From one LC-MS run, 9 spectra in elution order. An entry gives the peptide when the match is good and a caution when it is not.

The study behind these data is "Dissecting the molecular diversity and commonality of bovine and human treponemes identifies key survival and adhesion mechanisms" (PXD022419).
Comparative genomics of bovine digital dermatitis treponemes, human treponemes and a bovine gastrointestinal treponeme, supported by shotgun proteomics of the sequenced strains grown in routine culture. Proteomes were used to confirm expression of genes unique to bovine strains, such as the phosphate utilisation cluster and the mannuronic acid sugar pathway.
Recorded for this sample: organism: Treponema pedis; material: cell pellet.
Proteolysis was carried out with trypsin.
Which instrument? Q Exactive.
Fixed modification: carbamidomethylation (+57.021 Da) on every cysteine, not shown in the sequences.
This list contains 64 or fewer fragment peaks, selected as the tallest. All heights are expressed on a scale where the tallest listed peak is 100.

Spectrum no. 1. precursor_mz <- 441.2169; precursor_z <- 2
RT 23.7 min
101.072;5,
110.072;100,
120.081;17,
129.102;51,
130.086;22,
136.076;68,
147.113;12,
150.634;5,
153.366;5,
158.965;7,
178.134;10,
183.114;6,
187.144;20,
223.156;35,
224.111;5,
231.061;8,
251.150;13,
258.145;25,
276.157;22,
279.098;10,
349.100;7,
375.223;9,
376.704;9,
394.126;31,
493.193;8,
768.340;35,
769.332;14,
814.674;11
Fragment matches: y1 +K at 147.11, y2 +E at 276.16, y3 +V at 375.22, b2 +YD at 279.10, b3 +D at 394.13, y1-H2O at 129.10, y1-NH3 at 130.09, y2-H2O at 258.15, Y immonium at 136.08
Best hit: YDDLVEK
Probability: 0.80
Runners-up: none of these (confidence 0.20)

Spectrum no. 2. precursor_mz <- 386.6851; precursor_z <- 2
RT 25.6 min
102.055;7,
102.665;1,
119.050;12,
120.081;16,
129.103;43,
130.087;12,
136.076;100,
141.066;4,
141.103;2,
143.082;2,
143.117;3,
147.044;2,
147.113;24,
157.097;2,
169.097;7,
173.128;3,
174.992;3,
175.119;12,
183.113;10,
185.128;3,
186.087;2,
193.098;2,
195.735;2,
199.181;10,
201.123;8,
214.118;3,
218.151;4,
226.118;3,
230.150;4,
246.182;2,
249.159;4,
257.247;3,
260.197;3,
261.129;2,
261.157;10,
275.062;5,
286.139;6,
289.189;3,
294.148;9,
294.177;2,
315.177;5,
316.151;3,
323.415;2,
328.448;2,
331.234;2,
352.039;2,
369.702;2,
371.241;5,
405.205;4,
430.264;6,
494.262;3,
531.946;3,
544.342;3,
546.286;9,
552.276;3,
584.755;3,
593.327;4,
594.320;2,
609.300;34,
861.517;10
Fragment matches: no assignments
Best hit: none found

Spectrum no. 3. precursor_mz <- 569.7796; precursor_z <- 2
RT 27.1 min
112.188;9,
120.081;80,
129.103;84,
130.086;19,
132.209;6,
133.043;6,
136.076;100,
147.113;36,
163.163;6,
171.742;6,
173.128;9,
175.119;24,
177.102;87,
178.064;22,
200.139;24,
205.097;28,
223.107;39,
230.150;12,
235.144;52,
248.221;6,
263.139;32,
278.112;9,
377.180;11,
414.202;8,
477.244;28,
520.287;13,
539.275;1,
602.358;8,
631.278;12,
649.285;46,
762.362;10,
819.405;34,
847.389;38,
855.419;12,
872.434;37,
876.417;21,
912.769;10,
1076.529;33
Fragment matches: y1 +K at 147.11, y6 at 762.36, y7 +N at 876.42, b2 +VY at 263.14, b3 +N at 377.18, y1-H2O at 129.10, y1-NH3 at 130.09, a2 at 235.14, Y immonium at 136.08
Best hit: VYNENRSEK
Probability: 0.45
Runners-up: none of these (confidence 0.55)

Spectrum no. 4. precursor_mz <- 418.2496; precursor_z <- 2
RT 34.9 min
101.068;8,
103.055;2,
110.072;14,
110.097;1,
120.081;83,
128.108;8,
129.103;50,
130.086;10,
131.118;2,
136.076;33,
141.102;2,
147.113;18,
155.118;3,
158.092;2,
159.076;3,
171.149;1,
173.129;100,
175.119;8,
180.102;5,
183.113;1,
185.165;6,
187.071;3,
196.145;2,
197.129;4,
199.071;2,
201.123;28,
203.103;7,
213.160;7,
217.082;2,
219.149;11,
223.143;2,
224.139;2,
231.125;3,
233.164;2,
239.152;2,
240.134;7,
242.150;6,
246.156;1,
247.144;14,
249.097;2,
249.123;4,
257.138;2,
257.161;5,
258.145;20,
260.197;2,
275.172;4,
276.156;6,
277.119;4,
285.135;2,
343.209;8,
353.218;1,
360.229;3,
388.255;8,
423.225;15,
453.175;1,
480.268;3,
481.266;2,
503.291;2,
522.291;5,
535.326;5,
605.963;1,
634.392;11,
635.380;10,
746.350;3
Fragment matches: y1 +K at 147.11, y2 +E at 276.16, y3 +F at 423.23, y4 +V at 522.29, y5 +I at 635.38, b2 +TV at 201.12, y1-H2O at 129.10, y1-NH3 at 130.09, y2-H2O at 258.15, b2-H2O at 183.11, a2 at 173.13, internal VI-CO at 185.17, internal VI at 213.16, internal VF-CO at 219.15, internal VF at 247.14, internal FE-CO at 249.12, internal FE at 277.12, internal IVF at 360.23, F immonium at 120.08
Best hit: TVIVFEK
Probability: 0.85
Runners-up: none of these (confidence 0.15)
Order not shown by the fragments: T1-V2

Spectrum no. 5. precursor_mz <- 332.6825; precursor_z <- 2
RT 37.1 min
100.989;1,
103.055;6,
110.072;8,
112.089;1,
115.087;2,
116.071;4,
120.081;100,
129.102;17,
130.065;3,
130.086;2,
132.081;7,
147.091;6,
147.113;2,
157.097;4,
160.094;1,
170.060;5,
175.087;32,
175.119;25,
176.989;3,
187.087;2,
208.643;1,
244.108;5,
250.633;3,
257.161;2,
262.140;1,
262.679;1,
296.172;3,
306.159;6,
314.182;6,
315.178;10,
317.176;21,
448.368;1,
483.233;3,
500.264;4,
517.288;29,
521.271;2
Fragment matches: no assignments
Best hit: none found

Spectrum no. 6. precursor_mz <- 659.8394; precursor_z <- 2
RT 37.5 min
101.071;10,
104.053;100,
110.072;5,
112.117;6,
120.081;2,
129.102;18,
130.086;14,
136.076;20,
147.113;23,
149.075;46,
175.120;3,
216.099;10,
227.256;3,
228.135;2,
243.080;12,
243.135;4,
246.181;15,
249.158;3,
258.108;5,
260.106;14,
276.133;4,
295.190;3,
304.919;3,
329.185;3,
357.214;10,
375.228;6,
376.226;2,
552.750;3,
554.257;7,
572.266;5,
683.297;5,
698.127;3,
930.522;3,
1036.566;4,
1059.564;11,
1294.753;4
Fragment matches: y1 +K at 147.11, y2 +V at 246.18, y3 +E at 375.23, y8 at 930.52, y9 +E at 1059.56, b2 +MQ at 260.11, y1-H2O at 129.10, y1-NH3 at 130.09, y3-H2O at 357.21, b2-NH3 at 243.08, internal NT at 216.10, internal NL at 228.14, internal LE at 243.14, internal QE at 258.11, Q immonium at 101.07, M immonium at 104.05
Best hit: MQENTNLLEVK
Probability: 0.90
Order not shown by the fragments: M1-Q2, N4-L8

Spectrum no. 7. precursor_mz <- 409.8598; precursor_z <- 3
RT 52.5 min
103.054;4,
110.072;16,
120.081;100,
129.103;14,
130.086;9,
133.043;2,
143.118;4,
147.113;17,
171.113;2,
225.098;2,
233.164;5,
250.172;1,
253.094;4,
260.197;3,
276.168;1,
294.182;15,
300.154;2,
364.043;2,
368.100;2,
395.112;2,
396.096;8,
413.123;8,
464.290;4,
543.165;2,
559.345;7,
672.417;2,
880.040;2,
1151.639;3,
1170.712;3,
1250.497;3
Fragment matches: y1 +K at 147.11, y2 +F at 294.18, y4 +GI at 464.29, b3 +CDH at 413.12, y1-H2O at 129.10, y1-NH3 at 130.09, b3-H2O at 395.11, a1 at 133.04, internal GI-CO at 143.12, internal GI at 171.11, internal DH-CO at 225.10, internal DH at 253.09, H immonium at 110.07, F immonium at 120.08
Best hit: CDHFGFGIFK
Probability: 0.90
Order not shown by the fragments: C1-H3, F4-F6, G7-I8

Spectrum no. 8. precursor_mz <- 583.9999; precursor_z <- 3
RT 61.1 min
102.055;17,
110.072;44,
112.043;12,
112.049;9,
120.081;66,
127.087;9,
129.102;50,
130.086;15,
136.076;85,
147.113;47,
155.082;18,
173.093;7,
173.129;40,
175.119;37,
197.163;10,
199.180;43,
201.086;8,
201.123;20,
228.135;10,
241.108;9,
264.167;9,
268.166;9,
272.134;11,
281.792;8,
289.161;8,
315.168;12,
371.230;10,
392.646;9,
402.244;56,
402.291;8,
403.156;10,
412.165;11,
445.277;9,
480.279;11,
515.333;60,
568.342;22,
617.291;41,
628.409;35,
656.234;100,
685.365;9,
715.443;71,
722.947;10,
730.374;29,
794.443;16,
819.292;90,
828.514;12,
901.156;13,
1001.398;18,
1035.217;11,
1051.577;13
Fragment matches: y1 +K at 147.11, y4 +GYI at 480.28, y7 +SNL at 794.44, b5 at 617.29, b6 +I at 730.37, y1-H2O at 129.10, y1-NH3 at 130.09, E immonium at 102.06, Y immonium at 136.08
Best hit: KEEMVILISNLGYIK
Probability: 0.85
Runners-up: none of these (confidence 0.15)
Order not shown by the fragments: K1-V5, S9-L11, G12-I14

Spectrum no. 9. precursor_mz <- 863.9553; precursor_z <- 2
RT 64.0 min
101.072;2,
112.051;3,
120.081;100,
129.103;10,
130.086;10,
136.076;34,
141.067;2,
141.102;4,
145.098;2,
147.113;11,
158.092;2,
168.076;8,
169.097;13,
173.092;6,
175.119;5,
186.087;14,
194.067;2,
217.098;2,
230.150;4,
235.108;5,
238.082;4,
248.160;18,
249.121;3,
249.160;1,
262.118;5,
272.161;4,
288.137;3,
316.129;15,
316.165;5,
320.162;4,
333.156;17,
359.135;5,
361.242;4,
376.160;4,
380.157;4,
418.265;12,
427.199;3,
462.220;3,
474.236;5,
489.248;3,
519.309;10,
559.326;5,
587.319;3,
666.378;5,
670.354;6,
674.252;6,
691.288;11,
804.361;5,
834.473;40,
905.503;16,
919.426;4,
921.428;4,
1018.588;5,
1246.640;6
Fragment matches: no assignments
Best hit: no confident match
Part of the spectrum fits: QGFFNNLAPAFTGITK, 2+, precursor 863.45. Ions: y1 at 147.11, b2 at 186.09, y2 at 248.16, b3 at 333.16, y3 at 361.24, y4 at 418.27, y6 at 666.38, y8 at 834.47, y9 at 905.50, y10 at 1018.59